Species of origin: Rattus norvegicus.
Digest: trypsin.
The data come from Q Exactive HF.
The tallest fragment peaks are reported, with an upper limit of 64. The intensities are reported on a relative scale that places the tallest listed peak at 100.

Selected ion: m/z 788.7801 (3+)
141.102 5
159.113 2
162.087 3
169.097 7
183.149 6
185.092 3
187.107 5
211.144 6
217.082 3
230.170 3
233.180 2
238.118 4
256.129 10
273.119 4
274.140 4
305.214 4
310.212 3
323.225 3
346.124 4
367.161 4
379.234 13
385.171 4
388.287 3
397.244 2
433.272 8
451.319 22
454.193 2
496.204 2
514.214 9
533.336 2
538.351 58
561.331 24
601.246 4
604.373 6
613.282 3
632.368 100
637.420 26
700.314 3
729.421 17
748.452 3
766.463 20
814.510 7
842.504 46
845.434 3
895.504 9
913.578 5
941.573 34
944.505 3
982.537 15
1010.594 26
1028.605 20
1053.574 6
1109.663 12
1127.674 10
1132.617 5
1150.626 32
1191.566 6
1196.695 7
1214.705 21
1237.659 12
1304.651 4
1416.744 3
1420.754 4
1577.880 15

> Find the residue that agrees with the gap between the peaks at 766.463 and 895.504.
The separation is 129.041, consistent with glutamate (E) at residue mass 129.043.

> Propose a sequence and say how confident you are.
1) (+304.21)-QQAPLVSVSPASEEVSK(+304.21)	99%

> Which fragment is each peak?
{"451.319": "y1", "538.351": "y2", "637.420": "y3", "766.463": "y4", "895.504": "y5", "982.537": "y6", "1053.574": "y7", "1150.626": "y8", "1237.659": "y9", "433.272": "b1", "561.331": "b2", "632.368": "b3", "729.421": "b4", "842.504": "b5", "941.573": "b6", "1028.605": "b7", "1127.674": "b8", "1214.705": "b9", "748.452": "y4-18", "1132.617": "y8-18", "1010.594": "b7-18", "1109.663": "b8-18", "1196.695": "b9-18", "533.336": "a2", "604.373": "a3", "814.510": "a5", "913.578": "a6", "141.102": "internal AP-28", "159.113": "internal VS-28", "169.097": "internal AP", "183.149": "internal PL-28", "185.092": "internal SP", "187.107": "internal VS", "211.144": "internal PL", "217.082": "internal SE", "238.118": "internal SPA-18", "256.129": "internal SPA", "274.140": "internal SVS", "310.212": "internal PLV", "346.124": "internal SEE", "385.171": "internal PASE", "397.244": "internal PLVS", "514.214": "internal PASEE", "613.282": "internal PASEEV", "305.214": "intact tag"}

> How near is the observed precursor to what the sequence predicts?
The error is -0.4 ppm relative to the theoretical m/z of 788.7804.

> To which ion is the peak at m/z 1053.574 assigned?
m/z 1053.574 is labelled y7, which refers to the last 7 residues (ASEEVSK), charge 1+.